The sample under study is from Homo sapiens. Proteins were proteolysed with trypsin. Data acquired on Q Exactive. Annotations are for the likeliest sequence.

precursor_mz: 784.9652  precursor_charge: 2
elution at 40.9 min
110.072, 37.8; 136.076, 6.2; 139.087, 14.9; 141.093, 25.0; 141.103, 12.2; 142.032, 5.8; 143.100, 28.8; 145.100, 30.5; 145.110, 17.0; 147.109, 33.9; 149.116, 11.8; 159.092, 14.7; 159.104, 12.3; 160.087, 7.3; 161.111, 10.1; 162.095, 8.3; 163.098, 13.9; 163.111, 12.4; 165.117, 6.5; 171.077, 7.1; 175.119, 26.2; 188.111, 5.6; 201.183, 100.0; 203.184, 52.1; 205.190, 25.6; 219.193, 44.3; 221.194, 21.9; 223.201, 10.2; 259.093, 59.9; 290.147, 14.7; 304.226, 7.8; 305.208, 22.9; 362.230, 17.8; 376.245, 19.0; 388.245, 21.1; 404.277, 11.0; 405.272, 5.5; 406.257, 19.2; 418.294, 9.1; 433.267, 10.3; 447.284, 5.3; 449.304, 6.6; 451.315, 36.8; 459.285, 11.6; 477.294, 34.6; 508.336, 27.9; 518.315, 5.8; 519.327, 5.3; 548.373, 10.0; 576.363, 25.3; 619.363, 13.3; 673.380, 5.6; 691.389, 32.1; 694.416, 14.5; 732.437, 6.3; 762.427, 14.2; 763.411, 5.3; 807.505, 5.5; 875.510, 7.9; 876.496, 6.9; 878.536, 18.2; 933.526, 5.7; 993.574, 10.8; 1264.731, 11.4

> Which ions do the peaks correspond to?
451.315 [y1] | 508.336 [y2] | 694.416 [y3] | 807.505 [y4] | 878.536 [y5] | 993.574 [y6] | 406.257 [b1] | 477.294 [b2] | 576.363 [b3] | 691.389 [b4] | 762.427 [b5] | 875.510 [b6] | 459.285 [b2-H2O] | 673.380 [b4-H2O] | 449.304 [a2] | 548.373 [a3] | 159.092 [immonium W]

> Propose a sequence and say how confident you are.
[+304.2054]-TAVN[+0.9840]ALWGK[+304.2054] - secure

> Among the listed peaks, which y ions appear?
y1, y2, y3, y4, y5 and y6.

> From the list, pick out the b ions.
b1, b2, b3, b4, b5 and b6.